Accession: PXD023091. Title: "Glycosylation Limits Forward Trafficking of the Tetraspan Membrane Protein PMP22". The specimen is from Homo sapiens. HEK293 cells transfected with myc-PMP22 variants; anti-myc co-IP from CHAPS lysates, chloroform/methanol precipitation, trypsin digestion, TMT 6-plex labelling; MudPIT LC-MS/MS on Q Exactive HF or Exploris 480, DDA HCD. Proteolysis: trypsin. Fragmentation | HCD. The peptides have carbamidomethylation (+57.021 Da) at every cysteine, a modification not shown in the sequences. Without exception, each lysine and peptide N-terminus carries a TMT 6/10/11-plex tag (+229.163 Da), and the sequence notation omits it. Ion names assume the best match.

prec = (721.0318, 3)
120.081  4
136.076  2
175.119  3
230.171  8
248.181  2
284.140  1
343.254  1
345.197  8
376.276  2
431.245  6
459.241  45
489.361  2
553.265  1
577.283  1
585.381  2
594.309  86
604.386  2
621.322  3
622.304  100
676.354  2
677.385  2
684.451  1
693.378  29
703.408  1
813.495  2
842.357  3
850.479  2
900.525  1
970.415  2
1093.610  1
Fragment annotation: imm. F (120.081); imm. Y (136.076); y1 (175.119); tag ion (230.171); b2 (553.265); y6 (703.408); b5 (842.357); y7 (850.479); b6 (970.415)
Match: YCSSDQVEIFSSLLQR (probable)
Monoisotopic mass: 2160.0724 Da | Precursor mass error: +0.5 ppm | Intensity explained: 8% | Bond coverage: 6 of 15 | Precursor neutral mass: 2160.074 Da